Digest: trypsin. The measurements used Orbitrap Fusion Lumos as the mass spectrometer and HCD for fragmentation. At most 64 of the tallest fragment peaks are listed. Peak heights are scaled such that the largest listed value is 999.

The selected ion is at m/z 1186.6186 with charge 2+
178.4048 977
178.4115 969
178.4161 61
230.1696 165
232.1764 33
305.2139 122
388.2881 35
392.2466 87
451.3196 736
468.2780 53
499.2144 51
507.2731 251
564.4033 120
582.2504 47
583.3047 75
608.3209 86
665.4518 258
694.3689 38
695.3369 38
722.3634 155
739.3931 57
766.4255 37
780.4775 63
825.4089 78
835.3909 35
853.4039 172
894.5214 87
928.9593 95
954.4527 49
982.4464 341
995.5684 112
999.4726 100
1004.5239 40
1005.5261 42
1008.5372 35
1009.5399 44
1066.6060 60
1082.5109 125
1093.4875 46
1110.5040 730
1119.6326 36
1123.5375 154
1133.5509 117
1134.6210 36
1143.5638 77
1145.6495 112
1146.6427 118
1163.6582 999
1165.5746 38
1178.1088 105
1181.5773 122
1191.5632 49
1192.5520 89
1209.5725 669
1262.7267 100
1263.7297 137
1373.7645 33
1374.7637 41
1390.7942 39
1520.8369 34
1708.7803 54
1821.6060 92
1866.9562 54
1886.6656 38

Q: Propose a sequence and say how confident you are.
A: [TMTpro]-SDTNMEQVPATNDTIK[TMTpro]
Match probability: 0.99

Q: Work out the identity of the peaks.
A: [(451.3196, "y1"), (564.4033, "y2"), (665.4518, "y3"), (780.4775, "y4"), (894.5214, "y5"), (995.5684, "y6"), (1066.6060, "y7"), (1163.6582, "y8"), (1262.7267, "y9"), (1390.7942, "y10"), (392.2466, "b1"), (507.2731, "b2"), (608.3209, "b3"), (722.3634, "b4"), (853.4039, "b5"), (982.4464, "b6"), (1110.5040, "b7"), (1209.5725, "b8"), (1145.6495, "y8-H2O"), (1373.7645, "y10-NH3"), (835.3909, "b5-H2O"), (1093.4875, "b7-NH3"), (1191.5632, "b8-H2O"), (1192.5520, "b8-NH3"), (694.3689, "a4"), (825.4089, "a5"), (954.4527, "a6"), (1082.5109, "a7"), (1181.5773, "a8"), (1178.1088, "p-NH3++"), (499.2144, "int. PATND"), (305.2139, "whole tag"), (1263.7297, "y9 M+1"), (1374.7637, "y10-NH3 M+1")]

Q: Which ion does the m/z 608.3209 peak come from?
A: Peak m/z 608.3209 -> b3: the first 3 residues (SDT), charge 1+.

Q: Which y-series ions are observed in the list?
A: y1, y2, y3, y4, y5, y6, y7, y8, y9 and y10.

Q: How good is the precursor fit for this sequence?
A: Theoretical m/z = 1186.6166, thus error = +1.7 ppm.

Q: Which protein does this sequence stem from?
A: Mitogen-activated protein kinase kinase kinase 7 (MAP3K7, O43318), residues 331 to 346.